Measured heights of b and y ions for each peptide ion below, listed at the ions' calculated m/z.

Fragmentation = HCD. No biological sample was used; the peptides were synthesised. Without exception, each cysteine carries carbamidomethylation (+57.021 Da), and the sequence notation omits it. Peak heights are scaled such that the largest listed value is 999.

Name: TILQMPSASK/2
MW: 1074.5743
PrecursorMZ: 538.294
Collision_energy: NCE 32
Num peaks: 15
147.113 110 y1
215.139 799 b2
234.145 80 y2
245.137 20 y5 2+
305.182 60 y3
328.223 80 b3
374.687 10 y7 2+
392.214 50 y4
431.229 50 y8 2+
456.282 30 b4
489.267 999 y5
620.307 729 y6
748.366 320 y7
861.450 979 y8
974.534 20 y9

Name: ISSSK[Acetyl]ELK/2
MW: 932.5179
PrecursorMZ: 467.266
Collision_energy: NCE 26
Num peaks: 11
147.113 60 y1
201.123 210 b2
260.197 60 y2
367.208 40 y6 2+
389.239 30 y3
410.724 40 y7 2+
559.345 50 y4
646.377 110 y5
674.336 20 b6
733.409 659 y6
820.441 999 y7

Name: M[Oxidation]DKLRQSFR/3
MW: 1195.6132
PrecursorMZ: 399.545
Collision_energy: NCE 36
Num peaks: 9
175.119 390 y1
322.187 90 y2
347.193 220 y5 2+
403.735 999 y6 2+
409.219 200 y3
467.783 719 y7 2+
525.296 340 y8 2+
537.278 260 y4
693.379 10 y5

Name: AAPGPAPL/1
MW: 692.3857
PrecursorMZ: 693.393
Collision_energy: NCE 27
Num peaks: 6
229.155 40 y2
394.208 20 b5
397.245 40 y4
454.266 10 y5
465.246 110 b6
551.319 999 y6